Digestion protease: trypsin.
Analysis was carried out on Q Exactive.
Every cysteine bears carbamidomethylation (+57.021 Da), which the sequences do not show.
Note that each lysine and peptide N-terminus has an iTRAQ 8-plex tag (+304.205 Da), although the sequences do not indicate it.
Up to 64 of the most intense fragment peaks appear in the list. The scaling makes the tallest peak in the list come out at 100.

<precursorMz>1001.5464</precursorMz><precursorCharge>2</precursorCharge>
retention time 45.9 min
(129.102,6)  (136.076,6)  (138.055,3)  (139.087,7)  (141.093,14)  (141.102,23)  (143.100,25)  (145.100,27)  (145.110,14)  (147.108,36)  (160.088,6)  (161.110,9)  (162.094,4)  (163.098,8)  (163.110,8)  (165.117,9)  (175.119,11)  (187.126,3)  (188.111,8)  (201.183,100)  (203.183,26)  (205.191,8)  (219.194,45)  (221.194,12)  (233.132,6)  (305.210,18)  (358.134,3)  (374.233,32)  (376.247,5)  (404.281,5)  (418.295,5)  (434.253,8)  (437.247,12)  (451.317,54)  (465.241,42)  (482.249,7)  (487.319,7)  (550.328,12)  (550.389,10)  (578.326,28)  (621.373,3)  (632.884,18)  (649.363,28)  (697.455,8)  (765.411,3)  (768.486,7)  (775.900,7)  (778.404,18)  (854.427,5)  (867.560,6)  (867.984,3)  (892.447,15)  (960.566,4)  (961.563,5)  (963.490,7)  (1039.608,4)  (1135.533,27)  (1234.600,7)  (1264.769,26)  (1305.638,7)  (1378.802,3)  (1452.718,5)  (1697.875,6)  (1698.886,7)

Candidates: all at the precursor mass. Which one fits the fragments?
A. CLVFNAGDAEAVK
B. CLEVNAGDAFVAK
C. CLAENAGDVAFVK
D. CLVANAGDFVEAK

Candidate C: CLAENAGDVAFVK.

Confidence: high
Peak identities: 451.317: y1, 550.389: y2, 697.455: y3, 768.486: y4, 867.560: y5, 1039.608: y7, 465.241: b1, 578.326: b2, 649.363: b3, 778.404: b4, 892.447: b5, 963.490: b6, 1135.533: b8, 1234.600: b9, 1305.638: b10, 1452.718: b11, 437.247: a1, 550.328: a2, 621.373: a3, 358.134: internal NAGD, 305.210: tag ion